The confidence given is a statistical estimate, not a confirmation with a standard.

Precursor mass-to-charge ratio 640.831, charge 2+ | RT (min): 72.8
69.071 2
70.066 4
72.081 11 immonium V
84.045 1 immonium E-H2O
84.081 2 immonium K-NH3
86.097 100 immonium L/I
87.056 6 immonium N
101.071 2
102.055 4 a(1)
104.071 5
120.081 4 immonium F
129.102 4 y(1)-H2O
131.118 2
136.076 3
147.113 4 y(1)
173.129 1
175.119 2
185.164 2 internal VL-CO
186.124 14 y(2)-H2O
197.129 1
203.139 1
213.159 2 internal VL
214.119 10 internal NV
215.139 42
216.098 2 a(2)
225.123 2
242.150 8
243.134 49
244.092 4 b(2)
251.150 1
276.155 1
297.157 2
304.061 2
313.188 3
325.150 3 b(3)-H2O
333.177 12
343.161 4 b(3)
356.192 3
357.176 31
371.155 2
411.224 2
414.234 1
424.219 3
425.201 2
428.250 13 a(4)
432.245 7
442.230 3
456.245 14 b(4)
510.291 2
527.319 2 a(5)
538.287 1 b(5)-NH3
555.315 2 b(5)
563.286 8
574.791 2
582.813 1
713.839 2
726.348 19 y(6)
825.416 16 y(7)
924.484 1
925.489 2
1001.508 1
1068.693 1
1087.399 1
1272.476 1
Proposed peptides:
1. ENVLVM[Oxidation]DFLGK (probable)
Chemical formula: C57H93N13O18S
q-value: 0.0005
Observed mass: 1279.647 Da
Order not shown by the fragments: E1-N2, M6-G10
Probable co-eluting peptide: IQNVVYMVGEK/2 at m/z 640.34, with 242.150 is b(2), 276.155 is y(2), 333.177 is y(3), 356.192 is b(3), 432.245 is y(4), 563.286 is y(5), 924.484 is y(8)

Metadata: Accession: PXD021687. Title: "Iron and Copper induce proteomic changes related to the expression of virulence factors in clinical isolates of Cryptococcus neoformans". The sample analysed here came from Cryptococcus neoformans VNI. Experimental condition: strain: clinical isolate 2807 (VNI); material: cytoplasmic protein extract of yeast cells; medium: minimal medium. Enzyme: trypsin. Run on Q Exactive HF.